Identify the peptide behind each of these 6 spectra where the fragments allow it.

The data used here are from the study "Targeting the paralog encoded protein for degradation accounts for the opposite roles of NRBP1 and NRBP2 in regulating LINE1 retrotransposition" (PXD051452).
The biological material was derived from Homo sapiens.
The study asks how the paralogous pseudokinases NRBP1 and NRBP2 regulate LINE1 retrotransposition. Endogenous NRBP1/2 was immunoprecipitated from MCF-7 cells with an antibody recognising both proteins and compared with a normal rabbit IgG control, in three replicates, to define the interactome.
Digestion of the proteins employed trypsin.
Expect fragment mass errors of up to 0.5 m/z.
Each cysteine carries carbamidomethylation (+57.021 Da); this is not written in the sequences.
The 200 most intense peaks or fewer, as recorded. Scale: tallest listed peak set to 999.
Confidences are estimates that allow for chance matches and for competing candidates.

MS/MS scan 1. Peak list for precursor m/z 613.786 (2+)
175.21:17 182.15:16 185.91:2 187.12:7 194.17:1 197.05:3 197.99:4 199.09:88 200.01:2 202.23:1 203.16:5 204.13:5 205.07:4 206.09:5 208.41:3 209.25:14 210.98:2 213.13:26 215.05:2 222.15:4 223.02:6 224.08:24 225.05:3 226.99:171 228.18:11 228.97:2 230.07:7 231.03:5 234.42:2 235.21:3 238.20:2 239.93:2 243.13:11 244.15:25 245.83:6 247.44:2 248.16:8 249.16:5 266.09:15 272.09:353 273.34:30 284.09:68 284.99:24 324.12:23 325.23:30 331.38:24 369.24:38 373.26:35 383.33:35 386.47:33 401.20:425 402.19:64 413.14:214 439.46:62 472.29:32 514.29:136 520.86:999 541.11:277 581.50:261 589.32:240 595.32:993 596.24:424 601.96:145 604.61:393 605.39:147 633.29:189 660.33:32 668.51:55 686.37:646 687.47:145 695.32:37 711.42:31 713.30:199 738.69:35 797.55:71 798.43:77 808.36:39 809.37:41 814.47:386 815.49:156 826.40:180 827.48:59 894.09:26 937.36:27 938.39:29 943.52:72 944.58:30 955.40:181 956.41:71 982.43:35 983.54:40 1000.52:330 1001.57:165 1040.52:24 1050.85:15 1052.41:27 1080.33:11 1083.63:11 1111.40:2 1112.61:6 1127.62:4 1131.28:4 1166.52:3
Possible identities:
* (+26)-EAGEQGDIEPR, 0.85
Monoisotopic mass: 1225.5575 Da | Matched intensity: 54% | Protein: Ras GTPase-activating protein-binding protein 1 (G3BP1, Q13283) | Measured neutral mass: 1225.557 Da | Order not shown by the fragments: E1-A2, G6-D7
What each peak is:
* 199.09 = a2
* 226.99 = b2
* 272.09 = y2
* 284.09 = b3
* 401.20 = y3
* 402.19 = y3 13C
* 413.14 = b4
* 472.29 = y8 2+
* 514.29 = y4
* 541.11 = b5
* 604.61 = precursor-H2O 2+
* 686.37 = y6
* 687.47 = y6 13C
* 695.32 = b7-H2O
* 713.30 = b7
* 798.43 = a8
* 808.36 = b8-H2O
* 809.37 = b8-NH3
* 814.47 = y7
* 815.49 = y7 13C
* 826.40 = b8
* 827.48 = b8 13C
* 937.36 = b9-H2O
* 938.39 = b9-NH3
* 943.52 = y8
* 944.58 = y8 13C
* 955.40 = b9
* 956.41 = b9 13C
* 982.43 = y9-H2O
* 1000.52 = y9
* 1001.57 = y9 13C
* 1052.41 = b10

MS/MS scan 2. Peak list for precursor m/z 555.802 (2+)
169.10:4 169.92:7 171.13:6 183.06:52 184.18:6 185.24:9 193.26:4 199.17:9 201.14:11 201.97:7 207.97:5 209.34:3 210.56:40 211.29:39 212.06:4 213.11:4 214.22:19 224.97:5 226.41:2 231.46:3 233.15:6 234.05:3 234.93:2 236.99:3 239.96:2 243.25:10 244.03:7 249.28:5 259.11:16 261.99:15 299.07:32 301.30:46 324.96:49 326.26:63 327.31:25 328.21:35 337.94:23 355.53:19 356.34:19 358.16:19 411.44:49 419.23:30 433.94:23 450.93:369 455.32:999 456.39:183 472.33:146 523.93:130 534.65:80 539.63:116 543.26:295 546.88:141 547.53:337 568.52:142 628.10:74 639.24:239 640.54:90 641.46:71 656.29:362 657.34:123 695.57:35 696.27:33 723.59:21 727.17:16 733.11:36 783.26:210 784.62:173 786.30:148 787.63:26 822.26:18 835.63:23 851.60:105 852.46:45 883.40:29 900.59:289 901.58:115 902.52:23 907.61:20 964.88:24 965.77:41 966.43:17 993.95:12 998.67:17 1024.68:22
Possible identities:
* (+26)-ALNM(ox)AIPGGPK, 0.85
Monoisotopic mass: 1109.5903 Da | Matched intensity: 61% | Protein: Pre-mRNA-processing-splicing factor 8 (PRPF8, Q6P2Q9) | Measured neutral mass: 1109.589 Da | Order not shown by the fragments: A1-L2, P7-G8, G9-K11
What each peak is:
* 183.06 = a2
* 211.29 = b2
* 301.30 = y3
* 450.93 = y9 2+
* 455.32 = y5
* 456.39 = y5 13C
* 472.33 = b4
* 543.26 = b5
* 546.88 = precursor-H2O 2+
* 568.52 = y6
* 639.24 = y7 or b6-NH3
* 656.29 = b6
* 657.34 = b6 13C
* 786.30 = y8
* 883.40 = y9-NH3
* 900.59 = y9
* 901.58 = y9 13C

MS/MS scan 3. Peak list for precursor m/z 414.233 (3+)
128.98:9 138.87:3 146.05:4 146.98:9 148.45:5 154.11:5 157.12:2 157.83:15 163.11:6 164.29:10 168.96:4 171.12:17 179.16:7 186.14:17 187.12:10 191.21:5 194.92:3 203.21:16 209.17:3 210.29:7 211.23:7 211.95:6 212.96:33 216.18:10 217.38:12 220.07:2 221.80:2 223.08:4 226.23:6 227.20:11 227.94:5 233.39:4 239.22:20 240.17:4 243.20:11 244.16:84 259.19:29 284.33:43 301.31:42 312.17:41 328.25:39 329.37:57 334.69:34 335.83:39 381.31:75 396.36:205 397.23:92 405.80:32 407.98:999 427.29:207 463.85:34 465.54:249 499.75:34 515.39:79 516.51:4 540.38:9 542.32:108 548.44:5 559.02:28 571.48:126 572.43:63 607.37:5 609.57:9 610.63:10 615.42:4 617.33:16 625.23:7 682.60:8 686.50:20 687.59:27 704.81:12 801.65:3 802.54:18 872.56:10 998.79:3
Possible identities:
* (+26)-VWDVRPFAPK, 0.65
Measured neutral mass: 1239.677 Da
What each peak is:
* 239.22 = y6 3+
* 244.16 = y2
* 284.33 = a2
* 312.17 = b2
* 381.31 = b6-H2O 2+
* 407.98 = y7 2+
* 427.29 = b3
* 463.85 = b7 2+
* 465.54 = y8 2+
* 542.32 = y5-NH3

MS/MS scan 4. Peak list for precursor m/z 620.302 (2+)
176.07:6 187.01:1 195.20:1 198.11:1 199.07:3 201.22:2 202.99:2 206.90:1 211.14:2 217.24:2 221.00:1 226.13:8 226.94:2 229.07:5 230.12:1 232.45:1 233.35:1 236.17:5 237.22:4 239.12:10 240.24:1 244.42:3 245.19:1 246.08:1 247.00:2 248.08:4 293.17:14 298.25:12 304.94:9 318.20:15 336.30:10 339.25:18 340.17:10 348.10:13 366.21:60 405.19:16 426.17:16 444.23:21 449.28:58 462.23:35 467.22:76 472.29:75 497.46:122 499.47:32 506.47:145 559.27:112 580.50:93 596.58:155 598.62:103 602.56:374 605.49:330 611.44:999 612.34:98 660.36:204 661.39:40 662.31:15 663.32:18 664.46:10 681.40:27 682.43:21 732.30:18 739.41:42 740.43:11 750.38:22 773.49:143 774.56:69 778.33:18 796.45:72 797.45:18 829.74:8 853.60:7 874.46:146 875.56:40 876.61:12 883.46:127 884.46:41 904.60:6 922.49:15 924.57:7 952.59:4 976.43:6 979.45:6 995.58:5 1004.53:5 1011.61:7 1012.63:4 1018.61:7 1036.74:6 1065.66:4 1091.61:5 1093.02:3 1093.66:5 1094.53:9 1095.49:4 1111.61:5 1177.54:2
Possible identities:
* (+26)-SDHTLTSPGGGGK, 0.80
Measured neutral mass: 1238.589 Da
What each peak is:
* 366.21 = b3
* 449.28 = b4-H2O
* 467.22 = b4
* 472.29 = y6
* 497.46 = y11-H2O 2+
* 506.47 = y11 2+
* 559.27 = y7
* 580.50 = b5
* 611.44 = precursor-H2O 2+
* 660.36 = y8
* 661.39 = y8 13C
* 681.40 = b6
* 750.38 = b7-H2O
* 773.49 = y9
* 774.56 = y9 13C
* 874.46 = y10
* 875.56 = y10 13C

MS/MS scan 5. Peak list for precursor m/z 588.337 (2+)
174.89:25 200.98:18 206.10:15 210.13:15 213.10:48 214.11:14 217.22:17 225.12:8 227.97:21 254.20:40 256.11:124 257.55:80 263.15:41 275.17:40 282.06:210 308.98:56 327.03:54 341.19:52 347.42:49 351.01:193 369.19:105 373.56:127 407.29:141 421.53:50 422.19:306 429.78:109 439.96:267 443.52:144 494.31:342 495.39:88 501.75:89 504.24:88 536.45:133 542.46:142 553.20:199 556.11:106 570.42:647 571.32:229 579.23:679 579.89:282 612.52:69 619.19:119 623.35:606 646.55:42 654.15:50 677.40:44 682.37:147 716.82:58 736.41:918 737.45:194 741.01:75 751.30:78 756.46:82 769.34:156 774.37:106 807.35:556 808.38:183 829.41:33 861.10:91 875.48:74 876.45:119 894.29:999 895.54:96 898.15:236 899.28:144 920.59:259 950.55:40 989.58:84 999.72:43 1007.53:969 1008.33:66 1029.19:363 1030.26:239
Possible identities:
* (+26)-AALSALESFLK, 0.85
Monoisotopic mass: 1174.6598 Da | Matched intensity: 59% | Protein: DNA-dependent protein kinase catalytic subunit (PRKDC, P78527) | Measured neutral mass: 1174.659 Da | Order not shown by the fragments: A1-A2, F9-K11
What each peak is:
* 254.20 = a3
* 282.06 = b3
* 341.19 = a4
* 351.01 = b4-H2O
* 369.19 = b4
* 407.29 = y3
* 422.19 = b5-H2O
* 494.31 = y4
* 495.39 = y4 13C
* 504.24 = y9 2+
* 553.20 = b6
* 579.23 = precursor-H2O 2+
* 623.35 = y5
* 682.37 = b7
* 736.41 = y6
* 737.45 = y6 13C
* 751.30 = b8-H2O
* 769.34 = b8
* 807.35 = y7
* 808.38 = y7 13C
* 876.45 = y8-H2O
* 894.29 = y8
* 989.58 = y9-H2O
* 1007.53 = y9

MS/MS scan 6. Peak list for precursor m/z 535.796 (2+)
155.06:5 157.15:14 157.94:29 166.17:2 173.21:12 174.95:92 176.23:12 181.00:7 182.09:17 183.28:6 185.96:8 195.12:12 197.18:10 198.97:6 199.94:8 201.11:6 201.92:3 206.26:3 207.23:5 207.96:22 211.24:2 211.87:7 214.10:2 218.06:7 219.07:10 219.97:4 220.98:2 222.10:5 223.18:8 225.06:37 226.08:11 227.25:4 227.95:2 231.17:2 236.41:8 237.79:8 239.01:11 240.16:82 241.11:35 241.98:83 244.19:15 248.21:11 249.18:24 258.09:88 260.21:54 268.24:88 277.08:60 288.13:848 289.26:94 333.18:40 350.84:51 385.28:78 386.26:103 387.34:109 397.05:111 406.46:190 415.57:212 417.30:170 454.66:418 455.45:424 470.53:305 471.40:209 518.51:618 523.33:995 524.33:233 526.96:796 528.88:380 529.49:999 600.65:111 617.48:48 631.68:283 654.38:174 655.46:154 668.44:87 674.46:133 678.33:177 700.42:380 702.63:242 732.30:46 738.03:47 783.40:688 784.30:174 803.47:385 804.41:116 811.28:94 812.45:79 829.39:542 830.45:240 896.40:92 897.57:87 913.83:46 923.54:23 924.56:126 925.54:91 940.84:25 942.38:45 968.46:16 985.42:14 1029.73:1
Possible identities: no peptide assigned
Measured neutral mass: 1069.577 Da